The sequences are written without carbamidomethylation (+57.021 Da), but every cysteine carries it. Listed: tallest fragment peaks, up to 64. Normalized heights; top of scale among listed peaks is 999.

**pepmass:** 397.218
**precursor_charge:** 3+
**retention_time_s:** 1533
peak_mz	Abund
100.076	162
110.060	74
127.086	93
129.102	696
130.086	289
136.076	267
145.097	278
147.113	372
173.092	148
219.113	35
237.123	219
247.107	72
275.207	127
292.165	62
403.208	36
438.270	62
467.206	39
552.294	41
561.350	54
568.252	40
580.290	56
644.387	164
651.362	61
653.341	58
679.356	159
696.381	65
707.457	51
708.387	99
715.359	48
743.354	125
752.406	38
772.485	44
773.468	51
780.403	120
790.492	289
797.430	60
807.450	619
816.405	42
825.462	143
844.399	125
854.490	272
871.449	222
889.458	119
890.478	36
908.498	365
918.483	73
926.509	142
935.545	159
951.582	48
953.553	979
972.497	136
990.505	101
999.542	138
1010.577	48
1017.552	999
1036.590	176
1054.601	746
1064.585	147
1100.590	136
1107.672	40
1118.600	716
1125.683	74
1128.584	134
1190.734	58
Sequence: ATYM[Oxidation]RIYKK
Reliability: almost certain
PTMs: oxidation on M4
Molecular formula: C54H88N14O14S
Matched intensity: 57%
Backbone bonds with an ion: 7 of 8
Protein match: Large ribosomal subunit protein eL21 (RPL21, P46778)
Protein's organism: Homo sapiens
Precursor neutral mass: 1188.632 Da
Residues the ladder does not order: R5-I6
Peak identities: 129.102 [y1-H2O+], 130.086 [y1-NH3+], 136.076 [Imm-Y], 145.097 [a2+], 147.113 [y1+], 173.092 [b2+], 275.207 [y2+], 438.270 [y3+], 467.206 [int. YM[Oxidation]R], 561.350 [int. RIYK], 568.252 [int. TYM[Oxidation]R], 580.290 [int. YM[Oxidation]RI], 707.457 [y5+], 790.492 [y6-CH4SO+], 854.490 [y6+], 953.553 [y7-CH4SO+], 1017.552 [y7+], 1054.601 [y8-CH4SO+], 1100.590 [y8-H2O+], 1118.600 [y8+]

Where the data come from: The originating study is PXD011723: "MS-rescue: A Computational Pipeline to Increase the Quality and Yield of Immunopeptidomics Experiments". Species sampled: Homo sapiens. No protease step here; the peptides were measured undigested. MS used: Orbitrap Fusion Lumos.